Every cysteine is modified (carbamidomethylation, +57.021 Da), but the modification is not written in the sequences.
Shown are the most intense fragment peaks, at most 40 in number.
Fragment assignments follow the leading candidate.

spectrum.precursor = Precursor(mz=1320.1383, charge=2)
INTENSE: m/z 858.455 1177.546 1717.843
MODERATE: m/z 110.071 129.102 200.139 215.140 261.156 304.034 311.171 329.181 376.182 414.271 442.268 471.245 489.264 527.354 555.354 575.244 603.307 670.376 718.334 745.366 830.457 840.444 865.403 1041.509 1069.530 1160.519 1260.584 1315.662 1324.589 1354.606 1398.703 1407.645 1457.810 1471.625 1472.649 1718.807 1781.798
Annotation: 261.156 [y2 +NK], 376.182 [y3 +D], 489.264 [y4 +L], 603.307 [y5 +N], 718.334 [y6 +D], 865.403 [y7 +F], 1177.546 [y10 +PSQ], 1324.589 [y11 +M(+15.99)], 1781.798 [y15], 200.139 [b2 +AK], 329.181 [b3 +E], 442.268 [b4 +I], 555.354 [b5 +L], 670.376 [b6 +D], 858.455 [b8 +ST], 129.102 [y1-H2O], 1160.519 [y10-NH3], 1260.584 [y11-CH4SO], 1407.645 [y12-CH4SO], 311.171 [b3-H2O], 840.444 [b8-H2O], 414.271 [a4], 527.354 [a5], 830.457 [a8], 471.245 [internal-EILD], 575.244 [internal-PSQFD]
Top candidate: AKEILDSTPNVFM(+15.99)PSQFDNLDNK (confident, 99%)
Modifications: oxidation on M13
Molecular formula: C115H179N29O40S
Monoisotopic mass: 2638.2585 Da
Mass error: +1.3 ppm
Share of listed intensity explained: 76%
Bond coverage: 14 of 22
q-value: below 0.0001
From protein: Cysteine synthase (cysK_2, A0AAI8QFI1)
Location: 125-147
Observed mass: 2638.262 Da
Order not shown by the fragments: A1-K2, S7-T8, P9-F12, P14-Q16, N22-K23

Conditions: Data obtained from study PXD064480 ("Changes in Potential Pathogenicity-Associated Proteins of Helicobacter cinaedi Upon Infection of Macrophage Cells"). Species: Helicobacter cinaedi CCUG 18818 = ATCC BAA-847. Sample details: strain: ATCC BAA-847. Peptides were generated by digestion with trypsin. Instrument for these spectra: Q Exactive HF.